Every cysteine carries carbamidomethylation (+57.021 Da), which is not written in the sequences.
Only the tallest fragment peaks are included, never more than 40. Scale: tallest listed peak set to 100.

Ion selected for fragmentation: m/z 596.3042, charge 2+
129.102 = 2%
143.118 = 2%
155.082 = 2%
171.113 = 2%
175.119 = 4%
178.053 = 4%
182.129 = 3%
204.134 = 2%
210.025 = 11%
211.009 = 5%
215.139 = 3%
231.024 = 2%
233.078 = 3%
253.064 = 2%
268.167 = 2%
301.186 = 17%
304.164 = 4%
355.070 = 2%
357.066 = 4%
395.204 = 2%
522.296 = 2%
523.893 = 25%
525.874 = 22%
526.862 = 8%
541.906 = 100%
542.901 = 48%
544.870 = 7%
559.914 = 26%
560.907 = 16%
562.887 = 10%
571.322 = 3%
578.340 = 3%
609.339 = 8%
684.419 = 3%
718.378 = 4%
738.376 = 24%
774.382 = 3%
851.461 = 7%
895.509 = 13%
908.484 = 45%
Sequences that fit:
1. DAPGLESYLAR (very strong, 99%)
Modified residues: none
Formula: C52H82N14O18
Precursor error: +0.6 ppm
Backbone bonds with an ion: 6 of 10
Organism: Chlamydomonas reinhardtii
Measured neutral mass: 1190.594 Da
Matched peaks:
175.119	y1+
522.296	y4+
609.339	y5+
738.376	y6+
851.461	y7+
908.484	y8+

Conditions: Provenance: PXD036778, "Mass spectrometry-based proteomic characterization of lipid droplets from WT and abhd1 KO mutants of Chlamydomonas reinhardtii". Derived from Chlamydomonas reinhardtii. The sample: material: isolated lipid droplets; treatment: nitrogen starvation; genotype: abhd1-1 knockout. The proteins underwent trypsin digestion. Instrument | Q Exactive HF.